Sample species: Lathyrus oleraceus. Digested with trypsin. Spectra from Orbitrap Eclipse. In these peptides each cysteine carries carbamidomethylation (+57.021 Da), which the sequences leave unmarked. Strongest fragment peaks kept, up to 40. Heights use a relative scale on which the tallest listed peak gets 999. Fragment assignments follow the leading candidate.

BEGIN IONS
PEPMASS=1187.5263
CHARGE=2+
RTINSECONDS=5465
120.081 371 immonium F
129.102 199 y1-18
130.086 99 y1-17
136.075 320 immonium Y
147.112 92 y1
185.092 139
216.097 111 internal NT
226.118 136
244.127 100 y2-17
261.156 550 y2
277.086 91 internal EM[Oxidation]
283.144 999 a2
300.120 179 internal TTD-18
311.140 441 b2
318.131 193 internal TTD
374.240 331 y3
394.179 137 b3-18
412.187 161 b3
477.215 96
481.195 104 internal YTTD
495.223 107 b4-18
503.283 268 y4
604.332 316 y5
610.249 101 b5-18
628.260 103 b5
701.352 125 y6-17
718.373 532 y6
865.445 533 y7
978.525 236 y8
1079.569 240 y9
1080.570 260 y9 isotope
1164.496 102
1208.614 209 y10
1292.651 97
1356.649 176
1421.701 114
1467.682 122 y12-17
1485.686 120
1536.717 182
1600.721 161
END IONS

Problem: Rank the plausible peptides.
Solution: FYTTDFDEM[Oxidation]ETLFNTEINK
Match probability: 0.99
Could also be: none found

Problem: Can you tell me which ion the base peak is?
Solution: You are looking at a2 at m/z 283.144, which corresponds to the first 2 residues (FY), charge 1+, minus CO.

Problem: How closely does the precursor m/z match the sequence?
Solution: The theoretical m/z is 1187.5252, which gives an error of +0.9 ppm.